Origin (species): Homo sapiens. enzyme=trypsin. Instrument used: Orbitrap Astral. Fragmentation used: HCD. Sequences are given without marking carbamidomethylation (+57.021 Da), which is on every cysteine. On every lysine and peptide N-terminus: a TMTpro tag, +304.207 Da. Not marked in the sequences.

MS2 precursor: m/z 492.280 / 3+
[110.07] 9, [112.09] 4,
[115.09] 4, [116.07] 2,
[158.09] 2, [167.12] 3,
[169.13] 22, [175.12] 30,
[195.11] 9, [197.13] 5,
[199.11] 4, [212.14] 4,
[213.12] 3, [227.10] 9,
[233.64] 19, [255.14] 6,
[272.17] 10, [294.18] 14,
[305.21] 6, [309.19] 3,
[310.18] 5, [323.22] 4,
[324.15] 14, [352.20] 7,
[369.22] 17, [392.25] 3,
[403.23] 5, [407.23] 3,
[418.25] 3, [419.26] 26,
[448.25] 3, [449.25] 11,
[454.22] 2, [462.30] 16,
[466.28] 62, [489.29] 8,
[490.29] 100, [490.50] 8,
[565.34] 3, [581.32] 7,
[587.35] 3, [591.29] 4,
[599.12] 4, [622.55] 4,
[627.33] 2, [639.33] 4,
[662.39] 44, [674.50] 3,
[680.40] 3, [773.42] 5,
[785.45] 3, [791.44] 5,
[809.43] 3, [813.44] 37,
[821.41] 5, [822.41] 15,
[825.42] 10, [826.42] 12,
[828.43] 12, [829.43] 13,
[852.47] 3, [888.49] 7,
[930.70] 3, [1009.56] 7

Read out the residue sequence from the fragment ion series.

Precursor m/z = 492.280, charge = 3+, neutral mass = 1473.818 Da.

The y series is read from the C-terminus and starts from water plus a proton (19.018):
y1 175.12: +156.10 = R
y2 272.17: +97.05 = P
y3 369.22: +97.05 = P
y4 466.28: +97.06 = P
y5 565.34: +99.06 = V
y6 662.39: +97.05 = P
y7 791.44: +129.05 = E
y8 888.49: +97.05 = P
Last y ion to MH+: 586.34 = a stretch of undetermined residues

b ions in order from the N-terminus, measured from a proton (1.007):
b1 419.26: +418.25 = N with the terminal +304.21
b2 490.29: +71.03 = A
b3 587.35: +97.06 = P
b5 813.44: +226.09 = maybe E + P; order not shown
b7 1009.56: +196.12 = maybe P + V; order not shown

The peptide assignment is NAPPEPVPPPR, for which the calculated mass is 1473.826 Da.

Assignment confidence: very high
Ions assigned:
ion	m/z
y1	175.12
y2	272.17
y3	369.22
y4	466.28
y4²⁺	233.64
y5	565.34
y6	662.39
y7	791.44
y8	888.49
b1	419.26
b2	490.29
b3	587.35
b5	813.44
b7	1009.56
y1-NH3	158.09
y2-NH3	255.14
y3-NH3	352.20
y4-NH3	449.25
y7-H2O	773.42
a2	462.30
a5	785.45
internal-PP-CO	167.12
internal-PV-CO	169.13
internal-PP	195.11
internal-PV	197.13
internal-PE-CO	199.11
internal-PE	227.10
internal-PPE	324.15
immonium R-NH3	112.09
tag ion	305.21